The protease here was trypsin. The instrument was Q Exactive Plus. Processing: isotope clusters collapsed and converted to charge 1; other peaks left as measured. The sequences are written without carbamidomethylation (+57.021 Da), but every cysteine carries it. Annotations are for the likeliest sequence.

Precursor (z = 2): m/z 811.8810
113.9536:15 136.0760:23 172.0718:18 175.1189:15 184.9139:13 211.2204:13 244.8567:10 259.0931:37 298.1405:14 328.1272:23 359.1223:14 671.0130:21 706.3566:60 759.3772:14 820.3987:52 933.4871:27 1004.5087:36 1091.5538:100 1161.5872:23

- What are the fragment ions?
  175.1189 y1, 706.3566 y6, 820.3987 y7, 933.4871 y8, 1004.5087 y9, 1091.5538 y10, 172.0718 b2, 328.1272 b4-H2O, 136.0760 imm(Y)

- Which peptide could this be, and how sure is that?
  NGSSWSAINPEYAAR (99%)

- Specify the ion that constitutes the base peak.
  That's y10 at m/z 1091.5538, in other words the last 10 residues (SAINPEYAAR), charge 1+.

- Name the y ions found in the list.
  y1, y6, y7, y8, y9 and y10.